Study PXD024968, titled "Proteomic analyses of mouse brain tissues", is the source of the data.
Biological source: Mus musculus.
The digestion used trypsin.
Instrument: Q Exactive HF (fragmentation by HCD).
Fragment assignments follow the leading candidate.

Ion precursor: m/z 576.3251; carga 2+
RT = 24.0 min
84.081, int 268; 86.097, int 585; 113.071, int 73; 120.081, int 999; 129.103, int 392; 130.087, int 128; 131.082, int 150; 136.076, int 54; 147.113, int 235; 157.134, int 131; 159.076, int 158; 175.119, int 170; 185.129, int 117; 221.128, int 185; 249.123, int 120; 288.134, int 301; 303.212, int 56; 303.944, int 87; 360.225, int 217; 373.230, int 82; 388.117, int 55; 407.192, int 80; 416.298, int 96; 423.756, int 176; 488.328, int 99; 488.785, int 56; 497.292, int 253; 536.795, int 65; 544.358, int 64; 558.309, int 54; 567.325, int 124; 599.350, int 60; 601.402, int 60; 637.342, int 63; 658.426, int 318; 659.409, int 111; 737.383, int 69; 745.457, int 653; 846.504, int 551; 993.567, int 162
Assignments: 84.081: K-NH3 immonium, 86.097: L/I immonium, 120.081: F immonium, 129.103: y1-H2O, 130.087: y1-NH3, 131.082: a2, 147.113: y1, 159.076: b2, 221.128: internal-TF-CO, 249.123: internal-TF, 288.134: b3-H2O, 360.225: y4, 373.230: y8++, 407.192: b4, 423.756: y9++, 488.328: y5, 488.785: y10-NH3++, 497.292: y10++, 567.325: prec-H2O++, 601.402: y6, 658.426: y7, 745.457: y8, 846.504: y9, 993.567: y10
First choice: GTFTSGLKGGVK
Reliability: 0.99
Other candidates: none in contention
Modified residues: none; Theoretical neutral mass: 1150.6346 Da; Precursor error: +0.9 ppm; Matched intensity: 83%; Protein: Succinate--CoA ligase [ADP-forming] subunit beta, mitochondrial (Sucla2, Q9Z2I9); Taxon: Mus musculus; Measured neutral mass: 1150.636 Da; Stretches of unproven order: G1-T2, G9-V11